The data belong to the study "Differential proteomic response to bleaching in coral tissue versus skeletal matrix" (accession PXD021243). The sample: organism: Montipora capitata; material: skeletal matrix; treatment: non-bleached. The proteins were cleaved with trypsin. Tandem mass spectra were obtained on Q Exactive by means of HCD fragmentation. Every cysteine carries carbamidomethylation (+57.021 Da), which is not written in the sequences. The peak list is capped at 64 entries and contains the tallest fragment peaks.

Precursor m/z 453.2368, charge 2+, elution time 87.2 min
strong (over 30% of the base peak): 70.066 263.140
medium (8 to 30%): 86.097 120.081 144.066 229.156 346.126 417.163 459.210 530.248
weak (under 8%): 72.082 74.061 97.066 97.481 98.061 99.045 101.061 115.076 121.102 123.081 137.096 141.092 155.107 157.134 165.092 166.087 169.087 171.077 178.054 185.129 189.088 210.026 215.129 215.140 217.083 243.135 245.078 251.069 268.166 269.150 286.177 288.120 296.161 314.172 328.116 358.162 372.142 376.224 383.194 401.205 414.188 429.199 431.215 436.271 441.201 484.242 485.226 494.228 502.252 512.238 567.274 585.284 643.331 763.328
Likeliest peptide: TDEIAIPF [99%]
Precursor mass error: +5.3 ppm | Intensity explained: 74% | Backbone bonds with an ion: 6 of 7 | Observed mass: 904.459 Da | Order not fixed by the main ion series: T1-D2
Identified fragments: 70.066 P immonium; 74.061 a(1)+; 86.097 L/I immonium; 120.081 F immonium; 157.134 int IA-CO; 166.087 y(1)+; 185.129 int IA; 189.088 a(2)+; 215.140 int EI-CO; 217.083 b(2)+; 243.135 int EI; 245.078 int DE; 263.140 y(2)+; 296.161 int EIA-H2O; 314.172 int EIA; 328.116 b(3)-H2O+; 346.126 b(3)+; 358.162 int DEI; 376.224 y(3)+; 429.199 int DEIA; 431.215 a(4)+; 441.201 b(4)-H2O+; 459.210 b(4)+; 502.252 a(5)+; 512.238 b(5)-H2O+; 530.248 b(5)+; 643.331 b(6)+